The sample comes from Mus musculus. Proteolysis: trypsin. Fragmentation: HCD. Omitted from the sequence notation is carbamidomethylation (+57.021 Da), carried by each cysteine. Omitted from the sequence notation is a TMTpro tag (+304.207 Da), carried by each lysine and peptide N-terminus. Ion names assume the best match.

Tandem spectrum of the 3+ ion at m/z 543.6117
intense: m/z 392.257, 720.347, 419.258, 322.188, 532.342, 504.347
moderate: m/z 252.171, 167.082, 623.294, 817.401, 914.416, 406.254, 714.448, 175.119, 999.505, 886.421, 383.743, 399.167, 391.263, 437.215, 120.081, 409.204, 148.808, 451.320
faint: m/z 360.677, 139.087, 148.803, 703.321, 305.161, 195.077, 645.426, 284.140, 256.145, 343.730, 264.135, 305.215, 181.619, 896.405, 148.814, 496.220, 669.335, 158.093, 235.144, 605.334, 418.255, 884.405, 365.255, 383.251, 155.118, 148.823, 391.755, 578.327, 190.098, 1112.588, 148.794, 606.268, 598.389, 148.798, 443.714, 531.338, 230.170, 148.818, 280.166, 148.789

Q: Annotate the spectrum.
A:
720.347: y5
419.258: b1
322.188: y2
532.342: b2
504.347: a2
623.294: y4
817.401: y6
714.448: b4-H3PO4
175.119: y1
999.505: y8-H3PO4
886.421: y7-H3PO4
399.167: internal PWD
391.263: a1
437.215: y3
120.081: F immonium
409.204: y6^2
360.677: y5^2
703.321: y5-NH3
305.161: y2-NH3
645.426: b3
284.140: internal PW
256.145: internal PW-CO
305.215: cleaved tag
496.220: internal PPWD
158.093: y1-NH3
1112.588: y9-H3PO4
606.268: y4-NH3
443.714: y7-H3PO4^2

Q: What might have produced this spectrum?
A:
1) NIIS(ph)PPWDFR: almost certain, 99%

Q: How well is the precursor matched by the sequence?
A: Using the theoretical m/z of 543.6101, one obtains an error of +3.0 ppm.

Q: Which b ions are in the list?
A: b1, b2 and b3.

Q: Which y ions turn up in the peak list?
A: y1, y2, y3, y4, y5 and y6.